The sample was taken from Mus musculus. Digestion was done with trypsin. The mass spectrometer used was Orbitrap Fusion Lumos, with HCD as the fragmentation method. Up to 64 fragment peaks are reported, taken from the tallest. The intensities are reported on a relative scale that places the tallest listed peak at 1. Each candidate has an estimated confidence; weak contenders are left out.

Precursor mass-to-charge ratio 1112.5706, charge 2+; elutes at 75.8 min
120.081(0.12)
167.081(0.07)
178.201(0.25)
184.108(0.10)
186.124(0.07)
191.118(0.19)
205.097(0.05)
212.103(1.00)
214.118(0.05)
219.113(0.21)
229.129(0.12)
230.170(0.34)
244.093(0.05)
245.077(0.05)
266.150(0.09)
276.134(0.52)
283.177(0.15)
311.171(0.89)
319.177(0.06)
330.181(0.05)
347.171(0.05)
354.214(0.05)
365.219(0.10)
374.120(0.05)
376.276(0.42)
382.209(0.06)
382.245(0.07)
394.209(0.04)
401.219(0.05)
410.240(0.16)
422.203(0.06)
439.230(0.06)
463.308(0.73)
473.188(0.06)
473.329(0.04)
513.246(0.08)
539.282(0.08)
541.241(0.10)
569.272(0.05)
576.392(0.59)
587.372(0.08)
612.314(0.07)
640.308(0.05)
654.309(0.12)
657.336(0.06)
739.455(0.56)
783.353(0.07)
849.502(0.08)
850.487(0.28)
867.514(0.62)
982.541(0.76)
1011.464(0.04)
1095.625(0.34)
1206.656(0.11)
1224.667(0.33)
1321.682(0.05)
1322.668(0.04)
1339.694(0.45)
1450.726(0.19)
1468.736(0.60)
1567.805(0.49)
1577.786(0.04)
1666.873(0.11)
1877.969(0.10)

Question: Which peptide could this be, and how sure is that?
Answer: AFGAPNVVEDEIDQYLSK[+229.1629] 0.99

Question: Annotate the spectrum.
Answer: internal PN (212.10) | internal PNV (311.17) | y6 (982.54) | y2 (463.31) | y5 (867.51) | y10 (1468.74) | y3 (576.39) | y4 (739.46) | b3 (276.13) | y11 (1567.81) | y9 (1339.69) | y1 (376.28) | y7 (1095.63) | whole tag (230.17) | y8 (1224.67) | y5-NH3 (850.49) | b2 (219.11) | y10-H2O (1450.73) | a2 (191.12) | internal PNVV (410.24) | internal PNVVED (654.31) | imm. F (120.08) | y12 (1666.87) | y8-H2O (1206.66) | y14 (1877.97) | b6-NH3 (541.24) | internal PN-CO (184.11) | internal PNVVE (539.28) | y5-H2O (849.50) | internal NV-CO (186.12) | a4 (319.18) | internal VEDE (473.19) | internal APNV (382.21) | b7 (657.34) | internal ED (245.08) | b4 (347.17) | internal DQ (244.09) | internal EDE (374.12) | b7-NH3 (640.31) | internal NV (214.12) | y9-H2O (1321.68) | internal FG (205.10) | y9-NH3 (1322.67)

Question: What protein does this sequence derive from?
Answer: Nuclear protein localization protein 4 homolog (Nploc4, P60670), residues 99 to 116.

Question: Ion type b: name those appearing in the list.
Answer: b2, b3, b4 and b7.

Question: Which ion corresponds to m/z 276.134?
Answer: Peak m/z 276.134 -> b3: the first 3 residues (AFG), charge 1+.